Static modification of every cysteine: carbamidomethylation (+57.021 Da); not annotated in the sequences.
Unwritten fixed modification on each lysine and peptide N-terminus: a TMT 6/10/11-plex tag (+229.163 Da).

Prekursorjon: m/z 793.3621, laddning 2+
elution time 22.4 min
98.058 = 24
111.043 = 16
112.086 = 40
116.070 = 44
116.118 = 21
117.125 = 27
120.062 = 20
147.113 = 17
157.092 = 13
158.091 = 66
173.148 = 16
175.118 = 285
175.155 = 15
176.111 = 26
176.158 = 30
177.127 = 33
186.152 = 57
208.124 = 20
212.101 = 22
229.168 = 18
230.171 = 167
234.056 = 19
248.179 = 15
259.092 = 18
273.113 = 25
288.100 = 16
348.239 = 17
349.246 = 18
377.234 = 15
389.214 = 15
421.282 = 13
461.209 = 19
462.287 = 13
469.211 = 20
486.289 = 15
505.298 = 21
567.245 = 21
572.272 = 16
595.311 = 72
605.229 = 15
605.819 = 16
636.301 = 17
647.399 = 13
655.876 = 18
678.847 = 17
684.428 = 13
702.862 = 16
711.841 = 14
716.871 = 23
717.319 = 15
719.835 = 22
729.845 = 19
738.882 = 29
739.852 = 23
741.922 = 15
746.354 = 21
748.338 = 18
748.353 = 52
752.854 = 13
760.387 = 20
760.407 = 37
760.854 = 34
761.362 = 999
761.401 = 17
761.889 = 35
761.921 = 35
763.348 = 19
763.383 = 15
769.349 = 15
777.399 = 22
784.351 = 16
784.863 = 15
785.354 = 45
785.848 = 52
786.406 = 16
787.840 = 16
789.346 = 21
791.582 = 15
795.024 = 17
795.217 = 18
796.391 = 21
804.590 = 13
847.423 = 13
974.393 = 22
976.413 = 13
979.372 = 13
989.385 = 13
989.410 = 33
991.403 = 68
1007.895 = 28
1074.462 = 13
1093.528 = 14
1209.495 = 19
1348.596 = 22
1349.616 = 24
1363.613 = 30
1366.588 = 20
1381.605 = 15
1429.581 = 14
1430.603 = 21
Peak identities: imm R-17 112.086, y1-17 158.091, y1 175.118, whole tag 230.171, a1 349.246, b1 377.234, y3 389.214, b3 595.311, p-64(2+) 761.362, p-18(2+) 784.351, p-17(2+) 784.863, y8-17 974.393, y8 991.403, y10 1209.495
Candidate sequences:
* FAM[Oxidation]PSCEEVDR (0.90)
PTMs: oxidation on M3; Molecular formula: C63[13C]4H105N16[15N]O23S2; Monoisotopic mass: 1584.7115 Da; Mass error: -1.2 ppm; Cleavages seen: 4 of 10; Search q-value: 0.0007; From protein: J domain-containing protein (HaLaN_10784, A0A6A0AFY5); Position in protein: 39-49; Measured neutral mass: 1584.710 Da; Stretches of unproven order: A2-M3, P4-E8, V9-D10

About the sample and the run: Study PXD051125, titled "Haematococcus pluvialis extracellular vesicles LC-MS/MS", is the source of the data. Sample details: organism: Haematococcus pluvialis; material: extracellular vesicles from culture medium; treatment: high light (350 µmol/m2/s) and sodium acetate (45 mM) stress; extract: exosome protein extraction kit, tryptic peptides; method: TMT labelling, HPLC fractionation, LC-MS/MS. The proteins had been digested by trypsin.